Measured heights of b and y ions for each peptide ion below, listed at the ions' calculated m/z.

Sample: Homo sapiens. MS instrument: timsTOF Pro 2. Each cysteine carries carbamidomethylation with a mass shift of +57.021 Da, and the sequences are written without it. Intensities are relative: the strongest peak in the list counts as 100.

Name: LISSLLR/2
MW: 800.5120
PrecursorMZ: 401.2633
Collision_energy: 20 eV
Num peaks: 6
288.203 25 y2
314.207 26 b3
401.287 19 y3
488.319 30 y4
575.351 100 y5
688.435 35 y6

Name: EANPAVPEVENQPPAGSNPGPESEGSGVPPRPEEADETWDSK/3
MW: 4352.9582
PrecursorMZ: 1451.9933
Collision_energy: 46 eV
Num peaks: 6
483.220 38 b5
582.288 79 b6
1036.495 70 b10
1043.472 53 y19(2+)
1277.072 100 y24(2+)
1656.750 31 y14

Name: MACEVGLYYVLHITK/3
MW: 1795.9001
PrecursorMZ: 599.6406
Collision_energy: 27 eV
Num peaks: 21
363.116 55 b3
437.263 56 y7(2+)
492.158 27 b4
518.795 60 y8(2+)
575.337 81 y9(2+)
591.227 75 b5
611.388 57 y5
648.248 65 b6
653.382 72 y11(2+)
710.456 47 y6
717.903 90 y12(2+)
761.332 45 b7
797.919 100 y13(2+)
825.905 50 b14(2+)
833.437 93 y14(2+)
873.519 28 y7
924.395 37 b8
1036.583 40 y8
1149.667 27 y9
1206.688 35 y10
1434.799 27 y12

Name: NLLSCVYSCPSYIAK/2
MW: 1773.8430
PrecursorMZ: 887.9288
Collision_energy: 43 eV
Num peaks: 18
228.134 57 b2
331.234 59 y3
341.218 67 b3
428.250 12 b4
494.297 62 y4
581.329 36 y5
588.281 12 b5
678.382 65 y6
687.349 31 b6
838.413 84 y7
850.413 20 b7
925.445 87 y8
1088.508 40 y9
1097.475 31 b9
1187.577 100 y10
1347.607 14 y11
1434.639 19 y12
1547.723 4 y13

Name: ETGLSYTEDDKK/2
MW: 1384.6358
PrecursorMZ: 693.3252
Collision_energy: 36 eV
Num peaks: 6
505.262 64 y4
735.352 56 y6
752.346 100 b7
898.415 76 y7
985.447 55 y8
1155.553 87 y10

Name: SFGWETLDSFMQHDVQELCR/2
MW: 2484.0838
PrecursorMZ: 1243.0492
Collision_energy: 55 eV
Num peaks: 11
335.150 95 y2
448.234 33 y3
607.251 58 b5
804.403 100 y6
919.430 53 y7
936.410 48 b8
1056.489 73 y8
1184.548 35 y9
1301.551 46 b11
1315.588 60 y10
1549.689 30 y12

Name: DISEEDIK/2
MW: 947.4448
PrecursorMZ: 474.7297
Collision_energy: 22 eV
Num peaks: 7
375.224 100 y3
445.193 64 b4
504.266 84 y4
574.235 44 b5
633.309 40 y5
720.341 70 y6
802.346 69 b7

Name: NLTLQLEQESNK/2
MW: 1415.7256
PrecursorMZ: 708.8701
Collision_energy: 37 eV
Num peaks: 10
228.134 100 b2
477.230 61 y4
570.325 52 b5
605.289 92 y5
683.409 64 b6
734.332 81 y6
847.416 5 y7
975.474 40 y8
1088.558 23 y9
1189.606 69 y10